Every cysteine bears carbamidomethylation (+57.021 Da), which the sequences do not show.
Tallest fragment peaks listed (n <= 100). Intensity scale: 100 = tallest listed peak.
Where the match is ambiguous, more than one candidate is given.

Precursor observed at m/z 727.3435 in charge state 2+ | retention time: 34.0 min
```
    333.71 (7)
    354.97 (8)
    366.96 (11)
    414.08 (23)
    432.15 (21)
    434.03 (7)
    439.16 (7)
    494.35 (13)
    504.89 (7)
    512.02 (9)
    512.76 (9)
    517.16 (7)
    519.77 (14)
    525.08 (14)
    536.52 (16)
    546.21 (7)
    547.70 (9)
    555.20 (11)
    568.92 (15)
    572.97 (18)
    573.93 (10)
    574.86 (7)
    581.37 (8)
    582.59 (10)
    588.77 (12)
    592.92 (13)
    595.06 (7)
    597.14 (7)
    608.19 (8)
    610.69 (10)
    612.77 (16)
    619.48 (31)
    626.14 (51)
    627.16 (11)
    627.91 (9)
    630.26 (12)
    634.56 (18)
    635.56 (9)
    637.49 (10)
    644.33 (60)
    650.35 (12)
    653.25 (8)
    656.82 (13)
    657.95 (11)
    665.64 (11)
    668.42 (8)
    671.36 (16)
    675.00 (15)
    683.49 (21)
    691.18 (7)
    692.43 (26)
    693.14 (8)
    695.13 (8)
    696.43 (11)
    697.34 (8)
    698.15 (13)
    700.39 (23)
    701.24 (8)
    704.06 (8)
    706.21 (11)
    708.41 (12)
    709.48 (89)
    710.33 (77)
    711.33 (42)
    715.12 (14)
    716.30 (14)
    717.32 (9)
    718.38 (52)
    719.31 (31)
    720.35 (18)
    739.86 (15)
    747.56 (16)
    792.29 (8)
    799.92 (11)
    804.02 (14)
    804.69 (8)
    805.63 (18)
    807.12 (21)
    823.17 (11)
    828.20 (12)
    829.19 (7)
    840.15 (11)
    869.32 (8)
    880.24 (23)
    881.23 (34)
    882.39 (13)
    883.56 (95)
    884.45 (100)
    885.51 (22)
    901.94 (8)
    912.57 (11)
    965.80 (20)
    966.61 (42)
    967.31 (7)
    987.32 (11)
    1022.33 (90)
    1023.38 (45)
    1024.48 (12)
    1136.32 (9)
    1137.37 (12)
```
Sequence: TDTNPEGLTASYGK, probability 0.98
Molecular formula: C61H96N16O25
Calculated mass: 1452.6733 Da
Matched intensity: 23%
Backbone bonds with an ion: 7 of 13
Measured neutral mass: 1452.672 Da
Interpreted peaks: {"y3": 366.96, "b4-H2O": 414.08, "b4": 432.15, "b5-NH3": 512.02, "y5": 525.08, "y6-H2O": 608.19, "y12^2": 619.48, "y6": 626.14, "y6+i": 627.16, "b7-NH3": 698.15, "b7": 715.12, "precursor-H2O^2": 718.38, "b8": 828.20, "b8+i": 829.19, "y10": 1022.33, "y10+i": 1023.38, "y11": 1136.32}

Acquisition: Enzyme used for proteolysis: trypsin. The experiment used CID for fragmentation. MS2 resolution: low (0.5 m/z tolerance).